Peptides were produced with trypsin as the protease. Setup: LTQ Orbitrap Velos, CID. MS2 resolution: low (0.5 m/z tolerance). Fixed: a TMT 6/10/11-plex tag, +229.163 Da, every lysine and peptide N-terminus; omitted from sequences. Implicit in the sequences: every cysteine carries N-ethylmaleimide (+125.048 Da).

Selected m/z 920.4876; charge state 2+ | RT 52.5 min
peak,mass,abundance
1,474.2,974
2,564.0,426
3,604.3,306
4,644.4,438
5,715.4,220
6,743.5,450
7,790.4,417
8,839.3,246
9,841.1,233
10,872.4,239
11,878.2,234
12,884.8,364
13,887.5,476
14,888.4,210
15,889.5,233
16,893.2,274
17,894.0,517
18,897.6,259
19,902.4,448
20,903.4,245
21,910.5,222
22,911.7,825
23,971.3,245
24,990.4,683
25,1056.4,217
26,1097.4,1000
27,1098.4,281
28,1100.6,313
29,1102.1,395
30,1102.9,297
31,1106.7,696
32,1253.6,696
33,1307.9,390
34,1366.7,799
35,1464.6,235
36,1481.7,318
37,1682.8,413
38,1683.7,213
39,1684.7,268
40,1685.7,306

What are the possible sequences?
EDIGVGSYSVCK [confident, 99%]

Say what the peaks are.
1097.4 -> y(7); 474.2 -> b(2); 911.7 -> precursor-H2O²⁺; 1366.7 -> y(10); 1253.6 -> y(9); 887.5 -> b(7); 743.5 -> b(5); 644.4 -> b(4); 790.4 -> y(4); 1481.7 -> y(11); 604.3 -> y(2); 1098.4 -> y(7) 13C; 1464.6 -> b(11); 715.4 -> a(5); 888.4 -> b(7) 13C

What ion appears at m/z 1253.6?
m/z 1253.6, ion y(9), the last 9 residues (GVGSYSVCK), charge 1+.

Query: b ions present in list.
b2, b4, b5, b7 and b11.

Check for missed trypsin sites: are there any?
Zero.